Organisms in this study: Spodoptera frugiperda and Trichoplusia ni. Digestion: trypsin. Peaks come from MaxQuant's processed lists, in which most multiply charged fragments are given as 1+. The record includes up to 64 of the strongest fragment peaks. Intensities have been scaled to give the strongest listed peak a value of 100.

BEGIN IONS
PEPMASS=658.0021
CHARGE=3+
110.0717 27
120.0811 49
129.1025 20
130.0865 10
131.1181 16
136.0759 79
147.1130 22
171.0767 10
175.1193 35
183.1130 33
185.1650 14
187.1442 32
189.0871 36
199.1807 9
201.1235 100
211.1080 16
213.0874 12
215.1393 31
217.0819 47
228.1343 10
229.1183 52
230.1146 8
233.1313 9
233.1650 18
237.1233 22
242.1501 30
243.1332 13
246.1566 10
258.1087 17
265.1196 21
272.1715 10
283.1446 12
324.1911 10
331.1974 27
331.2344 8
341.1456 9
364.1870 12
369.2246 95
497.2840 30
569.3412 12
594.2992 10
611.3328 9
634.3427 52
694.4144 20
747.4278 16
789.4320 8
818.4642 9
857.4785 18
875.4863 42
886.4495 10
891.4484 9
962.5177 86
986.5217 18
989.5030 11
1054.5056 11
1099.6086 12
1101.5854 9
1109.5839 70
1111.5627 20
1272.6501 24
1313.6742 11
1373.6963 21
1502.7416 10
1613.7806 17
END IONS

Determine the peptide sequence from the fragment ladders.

Since the precursor at m/z 658.0021 has charge 3+, its neutral mass is 1970.984 Da.

The y-ion series, read from the C-terminus, with a start of 19.018 (water plus a proton):
y1 175.1193: +156.1015 = R
y2 272.1715: +97.0522 = P
y3 369.2246: +97.0531 = P
y4 497.2840: +128.0594 = Q
y5 634.3427: +137.0587 = H
y6 747.4278: +113.0851 = L/I
y7 818.4642: +71.0364 = A
y8 875.4863: +57.0221 = G
y9 962.5177: +87.0314 = S
y10 1109.5839: +147.0662 = F
y11 1272.6501: +163.0662 = Y
y12 1373.6963: +101.0462 = T
y13 1502.7416: +129.0453 = E
What is left from the last y ion to MH+: 469.25 = residues left unassigned

Together the steps give [469.25 Da]ETYFSGALHQPPR, with each open stretch written as its mass. L stands for leucine or isoleucine, which have the same mass.

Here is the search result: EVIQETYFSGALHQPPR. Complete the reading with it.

The gap of 469.25 is EVIQ, calculated 469.254.
Its calculated mass is 1970.985 Da, and the precursor gives 1970.984.

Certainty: 99%
Fragment ions: a2 = 201.1235, y3 = 369.2246, y9 = 962.5177, imm. Y = 136.0759, y10 = 1109.5839, y5 = 634.3427, b2 = 229.1183, imm. F = 120.0811, y8 = 875.4863, y1 = 175.1193, y4 = 497.2840, int(IQ) = 242.1501, imm. H = 110.0717, y11 = 1272.6501, int(TY-CO) = 237.1233, y12 = 1373.6963, int(TY) = 265.1196, int(QE) = 258.1087, y14-NH3 = 1613.7806, b2-H2O = 211.1080, y6 = 747.4278, b3-H2O = 324.1911, y2 = 272.1715, y13 = 1502.7416, y7 = 818.4642, int(QE-CO) = 230.1146